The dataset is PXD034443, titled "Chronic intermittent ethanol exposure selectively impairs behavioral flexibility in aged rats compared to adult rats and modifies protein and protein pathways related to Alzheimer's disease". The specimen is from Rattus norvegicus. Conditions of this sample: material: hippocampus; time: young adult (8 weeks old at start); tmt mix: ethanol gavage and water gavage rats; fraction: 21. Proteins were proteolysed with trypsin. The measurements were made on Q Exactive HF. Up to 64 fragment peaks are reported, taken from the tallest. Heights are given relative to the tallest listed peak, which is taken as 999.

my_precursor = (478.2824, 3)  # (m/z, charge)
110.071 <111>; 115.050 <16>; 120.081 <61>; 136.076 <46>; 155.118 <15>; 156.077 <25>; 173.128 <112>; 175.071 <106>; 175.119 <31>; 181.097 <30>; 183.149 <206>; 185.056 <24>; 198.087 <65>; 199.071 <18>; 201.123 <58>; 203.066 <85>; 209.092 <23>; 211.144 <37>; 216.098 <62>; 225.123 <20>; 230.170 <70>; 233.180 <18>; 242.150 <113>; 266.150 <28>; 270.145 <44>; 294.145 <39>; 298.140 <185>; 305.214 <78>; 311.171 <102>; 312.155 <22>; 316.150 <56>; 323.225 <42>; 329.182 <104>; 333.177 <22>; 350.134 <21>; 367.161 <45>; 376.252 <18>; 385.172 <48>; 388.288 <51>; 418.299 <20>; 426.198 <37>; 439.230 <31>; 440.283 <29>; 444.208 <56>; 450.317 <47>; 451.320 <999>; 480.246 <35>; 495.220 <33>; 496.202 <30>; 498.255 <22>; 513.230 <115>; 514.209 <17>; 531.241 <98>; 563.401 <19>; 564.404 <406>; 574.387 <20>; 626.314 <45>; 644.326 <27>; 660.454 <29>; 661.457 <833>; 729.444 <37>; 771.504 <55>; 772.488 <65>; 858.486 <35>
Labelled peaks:
- 451.320: y1 +K(+304.21)
- 564.404: y2 +L
- 661.457: y3 +P
- 203.066: b2 +DS
- 316.150: b3 +L
- 444.208: b4 +Q
- 531.241: b5 +S
- 644.326: b6 +L
- 771.504: y4-H2O
- 772.488: y4-NH3
- 185.056: b2-H2O
- 298.140: b3-H2O
- 426.198: b4-H2O
- 513.230: b5-H2O
- 514.209: b5-NH3
- 626.314: b6-H2O
- 175.071: a2
- 173.128: internal-SL-CO
- 183.149: internal-PL-CO
- 198.087: internal-QS-H2O
- 201.123: internal-SL
- 211.144: internal-PL
- 216.098: internal-QS
- 242.150: internal-LQ
- 311.171: internal-SLQ-H2O
- 329.182: internal-SLQ
- 305.214: cleaved tag
Rank 1: DSLQSLQPLK(+304.21)
Probability correct: 99%
Other possibilities: none close
PTMs: a TMTpro tag on K10 | Error: -0.3 ppm | Bond coverage: 8 of 9 | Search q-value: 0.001 | From protein: Signal-induced proliferation-associated 1 like 3 (Sipa1l3, F1LYG2) | Position in protein: 262-271 | Taxon: Rattus norvegicus